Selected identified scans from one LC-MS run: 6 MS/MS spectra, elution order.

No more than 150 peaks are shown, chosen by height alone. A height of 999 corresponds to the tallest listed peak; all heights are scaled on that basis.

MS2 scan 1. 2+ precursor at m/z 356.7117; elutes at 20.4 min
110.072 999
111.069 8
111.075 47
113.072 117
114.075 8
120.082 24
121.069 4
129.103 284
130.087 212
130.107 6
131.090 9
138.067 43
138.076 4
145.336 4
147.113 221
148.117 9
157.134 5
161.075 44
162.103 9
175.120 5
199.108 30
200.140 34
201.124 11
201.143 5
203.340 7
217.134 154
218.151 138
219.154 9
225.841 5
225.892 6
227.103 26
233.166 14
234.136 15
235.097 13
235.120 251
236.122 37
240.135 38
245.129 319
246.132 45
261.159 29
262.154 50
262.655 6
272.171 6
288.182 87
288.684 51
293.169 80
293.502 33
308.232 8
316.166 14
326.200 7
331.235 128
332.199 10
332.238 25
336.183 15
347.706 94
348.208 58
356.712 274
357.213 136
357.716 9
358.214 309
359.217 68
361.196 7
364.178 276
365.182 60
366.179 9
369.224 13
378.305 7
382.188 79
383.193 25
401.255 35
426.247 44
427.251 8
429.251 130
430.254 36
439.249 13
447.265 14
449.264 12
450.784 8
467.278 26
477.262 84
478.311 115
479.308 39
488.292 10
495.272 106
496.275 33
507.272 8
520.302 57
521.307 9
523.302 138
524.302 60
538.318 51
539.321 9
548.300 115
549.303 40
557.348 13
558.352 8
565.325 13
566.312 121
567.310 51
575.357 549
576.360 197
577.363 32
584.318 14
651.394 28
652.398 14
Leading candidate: HPFLAK - confident
Error: +2.9 ppm
Intensity explained: 82%
Assigned peaks: 110.072 imm(H), 111.075 imm(H) M+1, 120.082 imm(F), 129.103 y1-H2O, 130.087 y1-NH3, 130.107 y1-H2O M+1, 131.090 y1-NH3 M+1, 147.113 y1, 148.117 y1 M+1, 200.140 y2-H2O, 201.124 y2-NH3, 201.143 y2-H2O M+1, 217.134 int(PF-CO), 218.151 y2, 219.154 y2 M+1, 233.166 int(FL-CO), 235.120 b2, 236.122 b2 M+1, 245.129 int(PF), 246.132 int(PF) M+1, 261.159 int(FL), 288.182 y5++, 288.684 y5++ M+1, 331.235 y3, 332.199 int(FLA), 332.238 y3 M+1, 347.706 precursor-H2O++, 348.208 precursor-H2O++ M+1, 356.712 precursor++, 357.213 precursor++ M+1, 357.716 precursor++ M+2, 358.214 int(PFL), 359.217 int(PFL) M+1, 364.178 b3-H2O, 365.182 b3-H2O M+1, 382.188 b3, 383.193 b3 M+1, 429.251 int(PFLA), 430.254 int(PFLA) M+1, 467.278 a4, 477.262 b4-H2O, 495.272 b4, 496.275 b4 M+1, 538.318 a5, 539.321 a5 M+1, 548.300 b5-H2O, 549.303 b5-H2O M+1, 566.312 b5, 575.357 y5, 576.360 y5 M+1, 577.363 y5 M+2

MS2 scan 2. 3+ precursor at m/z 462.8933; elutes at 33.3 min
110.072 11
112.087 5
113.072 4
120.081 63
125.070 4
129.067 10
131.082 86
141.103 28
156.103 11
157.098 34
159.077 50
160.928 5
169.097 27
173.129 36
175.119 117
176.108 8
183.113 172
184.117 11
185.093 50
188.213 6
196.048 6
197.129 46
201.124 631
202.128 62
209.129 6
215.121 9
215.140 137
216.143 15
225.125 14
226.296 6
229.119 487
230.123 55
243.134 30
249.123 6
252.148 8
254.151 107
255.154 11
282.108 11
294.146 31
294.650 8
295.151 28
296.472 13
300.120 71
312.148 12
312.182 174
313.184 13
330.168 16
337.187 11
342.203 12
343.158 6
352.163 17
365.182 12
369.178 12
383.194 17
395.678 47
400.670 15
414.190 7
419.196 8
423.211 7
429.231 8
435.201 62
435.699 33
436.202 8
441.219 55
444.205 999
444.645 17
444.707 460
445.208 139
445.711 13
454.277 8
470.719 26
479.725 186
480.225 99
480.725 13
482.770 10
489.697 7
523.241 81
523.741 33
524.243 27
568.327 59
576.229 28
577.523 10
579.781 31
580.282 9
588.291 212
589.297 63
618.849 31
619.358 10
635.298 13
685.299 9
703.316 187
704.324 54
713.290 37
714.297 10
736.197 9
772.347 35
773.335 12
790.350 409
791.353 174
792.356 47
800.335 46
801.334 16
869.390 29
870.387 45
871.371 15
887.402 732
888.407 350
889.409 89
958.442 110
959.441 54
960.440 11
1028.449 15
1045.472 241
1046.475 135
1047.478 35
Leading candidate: VEISAPSN(+0.98)FEHR - confident
Error: +0.4 ppm
Intensity explained: 89%
From protein: Serine/threonine-protein kinase PAK 4 (PAK4, O96013)
Assigned peaks: 110.072 imm(H), 112.087 imm(R-NH3), 120.081 imm(F), 131.082 int(SA-CO), 141.103 int(AP-CO), 157.098 int(PS-CO), 159.077 int(SA), 169.097 int(AP), 175.119 y1, 185.093 int(PS), 201.124 a2, 202.128 a2 M+1, 215.140 int(EI-CO), 216.143 int(EI-CO) M+1, 225.125 int(EI-H2O), 229.119 b2, 230.123 b2 M+1, 243.134 int(EI), 282.108 int(PSN(+0.98)-H2O), 300.120 int(PSN(+0.98)), 312.182 y2, 313.184 y2 M+1, 330.168 int(EIS), 342.203 b3, 343.158 y5-H2O++, 352.163 y5++, 395.678 y6++, 423.211 y3-H2O, 429.231 b4, 435.201 y7-H2O++, 435.699 y7-H2O++ M+1, 436.202 y7-H2O++ M+2, 441.219 y3, 444.205 y7++, 444.707 y7++ M+1, 445.208 y7++ M+2, 445.711 y7++ M+3, 470.719 y8-H2O++, 479.725 y8++, 480.225 y8++ M+1, 480.725 y8++ M+2, 523.241 y9++, 523.741 y9++ M+1, 524.243 y9++ M+2, 576.229 int(PSN(+0.98)FE), 579.781 y10++, 580.282 y10++ M+1, 588.291 y4, 589.297 y4 M+1, 635.298 y11-H2O++, 703.316 y5, 704.324 y5 M+1, 713.290 int(PSN(+0.98)FEH), 714.297 int(PSN(+0.98)FEH) M+1, 772.347 y6-H2O, 790.350 y6, 791.353 y6 M+1, 792.356 y6 M+2, 869.390 y7-H2O, 887.402 y7, 888.407 y7 M+1, 889.409 y7 M+2, 958.442 y8, 959.441 y8 M+1, 960.440 y8 M+2, 1028.449 y9-NH3, 1045.472 y9, 1046.475 y9 M+1, 1047.478 y9 M+2

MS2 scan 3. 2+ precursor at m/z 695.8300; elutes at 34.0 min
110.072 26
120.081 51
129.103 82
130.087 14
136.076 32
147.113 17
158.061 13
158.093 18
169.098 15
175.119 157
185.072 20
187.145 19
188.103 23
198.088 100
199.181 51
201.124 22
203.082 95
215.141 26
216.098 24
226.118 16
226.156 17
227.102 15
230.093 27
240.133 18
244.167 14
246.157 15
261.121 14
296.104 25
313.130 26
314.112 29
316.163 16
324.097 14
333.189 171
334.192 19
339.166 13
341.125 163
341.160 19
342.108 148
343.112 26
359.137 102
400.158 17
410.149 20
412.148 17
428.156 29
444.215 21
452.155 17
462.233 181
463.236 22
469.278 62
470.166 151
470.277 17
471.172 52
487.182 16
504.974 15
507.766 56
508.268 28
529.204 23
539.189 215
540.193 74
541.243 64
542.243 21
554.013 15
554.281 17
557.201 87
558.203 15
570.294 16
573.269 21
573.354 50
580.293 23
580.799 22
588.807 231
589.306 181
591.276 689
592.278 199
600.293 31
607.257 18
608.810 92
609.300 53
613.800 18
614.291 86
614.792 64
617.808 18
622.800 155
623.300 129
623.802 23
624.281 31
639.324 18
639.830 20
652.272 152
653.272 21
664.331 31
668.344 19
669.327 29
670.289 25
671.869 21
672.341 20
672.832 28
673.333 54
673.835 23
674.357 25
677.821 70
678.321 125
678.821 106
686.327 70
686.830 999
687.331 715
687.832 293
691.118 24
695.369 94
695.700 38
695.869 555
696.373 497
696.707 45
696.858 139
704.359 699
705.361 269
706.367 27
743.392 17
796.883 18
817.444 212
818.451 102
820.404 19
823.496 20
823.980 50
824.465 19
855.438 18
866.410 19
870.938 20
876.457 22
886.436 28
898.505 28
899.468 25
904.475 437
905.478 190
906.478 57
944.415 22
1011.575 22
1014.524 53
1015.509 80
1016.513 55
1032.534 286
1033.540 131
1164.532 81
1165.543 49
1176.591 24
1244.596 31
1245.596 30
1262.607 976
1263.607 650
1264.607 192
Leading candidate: (+43.01)-Q(+0.98)WQSLIEESAR - probable
Error: -5.0 ppm
Intensity explained: 50%
From protein: Serine/threonine-protein kinase PAK 4 (PAK4, O96013)
Assigned peaks: 158.093 y1-NH3, 175.119 y1, 188.103 int(QS-CO), 198.088 int(QS-H2O), 201.124 int(SL), 216.098 int(QS), 246.157 y2, 316.163 y3-NH3, 333.189 y3, 334.192 y3 M+1, 341.125 b2-H2O, 342.108 b2-NH3, 343.112 b2-NH3 M+1, 359.137 b2, 462.233 y4, 463.236 y4 M+1, 470.166 b3-NH3, 471.172 b3-NH3 M+1, 507.766 y9-H2O++, 508.268 y9-H2O++ M+1, 557.201 b4-NH3, 558.203 b4-NH3 M+1, 573.269 y5-H2O, 591.276 y5, 592.278 y5 M+1, 670.289 b5-NH3, 686.830 precursor-H2O++, 687.331 precursor-H2O++ M+1, 687.832 precursor-H2O++ M+2, 704.359 y6, 705.361 y6 M+1, 706.367 y6 M+2, 817.444 y7, 818.451 y7 M+1, 904.475 y8, 905.478 y8 M+1, 906.478 y8 M+2, 1014.524 y9-H2O, 1015.509 y9-NH3, 1016.513 y9-NH3 M+1, 1032.534 y9, 1033.540 y9 M+1

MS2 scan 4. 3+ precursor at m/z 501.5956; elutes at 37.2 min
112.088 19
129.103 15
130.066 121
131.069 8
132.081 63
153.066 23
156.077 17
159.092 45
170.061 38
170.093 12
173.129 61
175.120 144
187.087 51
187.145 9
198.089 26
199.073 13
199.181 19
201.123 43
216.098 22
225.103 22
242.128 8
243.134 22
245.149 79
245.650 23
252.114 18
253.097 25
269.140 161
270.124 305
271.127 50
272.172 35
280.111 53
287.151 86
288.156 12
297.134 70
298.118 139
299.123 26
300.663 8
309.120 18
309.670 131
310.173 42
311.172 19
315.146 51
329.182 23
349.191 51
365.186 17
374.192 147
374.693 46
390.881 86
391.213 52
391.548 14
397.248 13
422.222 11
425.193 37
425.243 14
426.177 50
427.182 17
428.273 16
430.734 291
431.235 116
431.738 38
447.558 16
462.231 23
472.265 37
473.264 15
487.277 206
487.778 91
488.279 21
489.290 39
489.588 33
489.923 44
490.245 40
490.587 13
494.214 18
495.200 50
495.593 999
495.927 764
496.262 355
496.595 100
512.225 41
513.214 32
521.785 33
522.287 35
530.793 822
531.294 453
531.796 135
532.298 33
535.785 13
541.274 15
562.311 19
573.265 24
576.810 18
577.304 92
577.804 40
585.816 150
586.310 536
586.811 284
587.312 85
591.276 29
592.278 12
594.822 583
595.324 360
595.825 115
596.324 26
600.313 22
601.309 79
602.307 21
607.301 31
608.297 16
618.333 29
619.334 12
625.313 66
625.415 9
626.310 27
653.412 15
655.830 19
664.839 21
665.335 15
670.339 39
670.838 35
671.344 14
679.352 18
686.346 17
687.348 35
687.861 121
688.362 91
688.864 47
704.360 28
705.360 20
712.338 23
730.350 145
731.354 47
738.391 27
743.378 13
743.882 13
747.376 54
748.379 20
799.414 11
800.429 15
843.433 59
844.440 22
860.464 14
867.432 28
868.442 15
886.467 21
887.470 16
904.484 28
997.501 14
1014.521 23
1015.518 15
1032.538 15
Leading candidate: QWQSLIEESARR - confident
Error: +0.8 ppm
Intensity explained: 80%
From protein: Serine/threonine-protein kinase PAK 4 (PAK4, O96013)
Assigned peaks: 112.088 imm(R-NH3), 159.092 imm(W), 173.129 int(SL-CO), 175.120 y1, 198.089 int(QS-H2O), 201.123 int(SL), 216.098 int(QS), 243.134 int(IE), 245.149 y4++, 245.650 y4++ M+1, 287.151 a2, 288.156 a2 M+1, 297.134 b2-H2O, 298.118 b2-NH3, 299.123 b2-NH3 M+1, 300.663 y5-H2O++, 309.670 y5++, 310.173 y5++ M+1, 311.172 int(QSL-H2O), 315.146 b2, 329.182 int(QSL), 365.186 y6-H2O++, 374.192 y6++, 374.693 y6++ M+1, 422.222 y7-NH3++, 425.193 b3-H2O, 426.177 b3-NH3, 427.182 b3-NH3 M+1, 430.734 y7++, 431.235 y7++ M+1, 431.738 y7++ M+2, 472.265 y4-NH3, 473.264 y4-NH3 M+1, 487.277 y8++, 487.778 y8++ M+1, 488.279 y8++ M+2, 489.290 y4, 495.593 precursor-H2O+++, 495.927 precursor-H2O+++ M+1, 496.262 precursor-H2O+++ M+2, 496.595 precursor-H2O+++ M+3, 512.225 b4-H2O, 513.214 b4-NH3, 521.785 y9-H2O++, 522.287 y9-H2O++ M+1, 530.793 y9++, 531.294 y9++ M+1, 531.796 y9++ M+2, 532.298 y9++ M+3, 585.816 y10-H2O++, 586.310 y10-NH3++, 586.811 y10-NH3++ M+1, 587.312 y10-NH3++ M+2, 594.822 y10++, 595.324 y10++ M+1, 595.825 y10++ M+2, 596.324 y10++ M+3, 601.309 y5-NH3, 602.307 y5-NH3 M+1, 618.333 y5, 619.334 y5 M+1, 625.313 b5-H2O, 655.830 b11-H2O++, 664.839 b11++, 665.335 b11++ M+1, 679.352 y11-NH3++, 687.861 y11++, 688.362 y11++ M+1, 688.864 y11++ M+2, 730.350 y6-NH3, 731.354 y6-NH3 M+1, 738.391 b6-H2O, 747.376 y6, 748.379 y6 M+1, 843.433 y7-NH3, 844.440 y7-NH3 M+1, 860.464 y7, 867.432 b7-H2O, 868.442 b7-H2O M+1

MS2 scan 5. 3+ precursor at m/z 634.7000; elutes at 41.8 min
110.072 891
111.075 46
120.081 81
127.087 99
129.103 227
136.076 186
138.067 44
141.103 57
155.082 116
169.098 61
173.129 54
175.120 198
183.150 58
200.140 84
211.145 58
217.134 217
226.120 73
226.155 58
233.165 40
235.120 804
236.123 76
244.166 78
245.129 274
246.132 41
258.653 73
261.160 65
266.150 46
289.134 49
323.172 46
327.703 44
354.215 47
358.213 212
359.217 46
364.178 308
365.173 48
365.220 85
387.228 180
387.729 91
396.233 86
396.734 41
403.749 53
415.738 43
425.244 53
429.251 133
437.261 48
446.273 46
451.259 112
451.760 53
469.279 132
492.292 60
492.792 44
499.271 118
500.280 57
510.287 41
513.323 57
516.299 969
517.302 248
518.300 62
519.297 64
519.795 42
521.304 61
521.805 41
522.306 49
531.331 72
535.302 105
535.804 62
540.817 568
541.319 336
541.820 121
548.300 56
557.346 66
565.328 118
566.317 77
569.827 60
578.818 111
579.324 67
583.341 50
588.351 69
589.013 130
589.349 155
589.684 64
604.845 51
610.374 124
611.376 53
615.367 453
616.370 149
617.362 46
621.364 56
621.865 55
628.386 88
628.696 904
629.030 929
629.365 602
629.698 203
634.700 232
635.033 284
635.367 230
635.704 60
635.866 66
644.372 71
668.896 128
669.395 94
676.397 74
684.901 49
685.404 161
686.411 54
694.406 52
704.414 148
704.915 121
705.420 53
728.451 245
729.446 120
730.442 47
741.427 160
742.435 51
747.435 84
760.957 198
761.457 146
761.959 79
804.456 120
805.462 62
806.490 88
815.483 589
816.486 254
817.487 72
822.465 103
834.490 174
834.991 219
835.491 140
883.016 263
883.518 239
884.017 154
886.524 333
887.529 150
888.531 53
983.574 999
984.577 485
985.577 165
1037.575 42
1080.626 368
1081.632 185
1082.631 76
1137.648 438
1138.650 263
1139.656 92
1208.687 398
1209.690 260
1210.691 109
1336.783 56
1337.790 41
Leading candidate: HPFLAKAGPPASIVPLMR - confident
Error: +3.8 ppm
Intensity explained: 85%
From protein: Serine/threonine-protein kinase PAK 4 (PAK4, O96013)
Assigned peaks: 110.072 imm(H), 111.075 imm(H) M+1, 120.081 imm(F), 127.087 int(GP-CO), 141.103 int(PA-CO), 155.082 int(GP), 169.098 int(PA), 175.120 y1, 183.150 int(PL-CO), 200.140 int(AK), 211.145 int(PL), 217.134 int(PF-CO), 226.120 int(AGP), 233.165 int(FL-CO), 235.120 b2, 236.123 b2 M+1, 245.129 int(PF), 246.132 int(PF) M+1, 258.653 y4++, 261.160 int(FL), 266.150 int(PPA), 289.134 y2-NH3, 323.172 int(AGPP), 354.215 int(KAGP), 358.213 int(PFL), 359.217 int(PFL) M+1, 364.178 b3-H2O, 429.251 int(PFLA), 451.259 b9-H2O++, 451.760 b9-H2O++ M+1, 492.292 y9++, 492.792 y9++ M+1, 499.271 y4-NH3, 500.280 b10-NH3++, 516.299 y4, 517.302 y4 M+1, 535.302 b11-H2O++, 535.804 b11-H2O++ M+1, 540.817 y10++, 541.319 y10++ M+1, 541.820 y10++ M+2, 548.300 b5-H2O, 557.346 int(PFLAK), 578.818 b12-H2O++, 579.324 b12-H2O++ M+1, 589.013 y17+++, 589.349 y17+++ M+1, 589.684 y17+++ M+2, 604.845 y12++, 615.367 y5, 616.370 y5 M+1, 628.386 int(PFLAKA), 628.696 precursor-H2O+++, 629.030 precursor-H2O+++ M+1, 629.365 precursor-H2O+++ M+2, 629.698 precursor-H2O+++ M+3, 634.700 precursor+++, 635.033 precursor+++ M+1, 635.367 precursor+++ M+2, 635.704 precursor+++ M+3, 644.372 b13++, 668.896 y13++, 669.395 y13++ M+1, 676.397 b6-H2O, 684.901 b14-H2O++, 694.406 b6, 704.414 y14++, 704.915 y14++ M+1, 705.420 y14++ M+2, 728.451 y6, 747.435 b7-H2O, 760.957 y15++, 761.457 y15++ M+1, 761.959 y15++ M+2, 804.456 b8-H2O, 805.462 b8-H2O M+1, 815.483 y7, 816.486 y7 M+1, 817.487 y7 M+2, 822.465 b8, 834.490 y16++, 834.991 y16++ M+1, 835.491 y16++ M+2, 883.016 y17++, 883.518 y17++ M+1, 884.017 y17++ M+2, 886.524 y8, 887.529 y8 M+1, 888.531 y8 M+2, 983.574 y9, 984.577 y9 M+1, 985.577 y9 M+2, 1080.626 y10, 1081.632 y10 M+1, 1082.631 y10 M+2, 1137.648 y11, 1138.650 y11 M+1, 1139.656 y11 M+2, 1208.687 y12, 1209.690 y12 M+1, 1210.691 y12 M+2, 1336.783 y13, 1337.790 y13 M+1

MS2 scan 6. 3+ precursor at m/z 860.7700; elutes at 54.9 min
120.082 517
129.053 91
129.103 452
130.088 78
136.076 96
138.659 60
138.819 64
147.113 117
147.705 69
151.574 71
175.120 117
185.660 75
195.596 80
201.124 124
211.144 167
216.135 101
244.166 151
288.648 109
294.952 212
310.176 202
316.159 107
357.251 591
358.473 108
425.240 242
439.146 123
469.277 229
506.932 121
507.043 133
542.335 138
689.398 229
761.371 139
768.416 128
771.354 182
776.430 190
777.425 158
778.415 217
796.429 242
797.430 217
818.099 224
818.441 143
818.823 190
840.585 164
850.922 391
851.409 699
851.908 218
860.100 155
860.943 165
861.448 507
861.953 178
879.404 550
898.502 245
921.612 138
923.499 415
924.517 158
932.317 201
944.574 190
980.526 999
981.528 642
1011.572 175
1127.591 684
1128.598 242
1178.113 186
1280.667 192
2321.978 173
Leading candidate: SKPFAFGNSSATGSLFGFSFNAPLK at M+1 - probable
Intensity explained: 37%
Assigned peaks: 120.082 imm(F), 129.103 y1-H2O, 130.088 y1-NH3, 147.113 y1, 216.135 b2, 357.251 y3, 542.335 y5, 689.398 y6, 776.430 y7, 923.499 y8, 980.526 y9, 981.528 y9 M+1, 1127.591 y10, 1128.598 y10 M+1

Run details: Organism: Homo sapiens. The digesting enzyme was trypsin. Spectra were acquired by HCD fragmentation.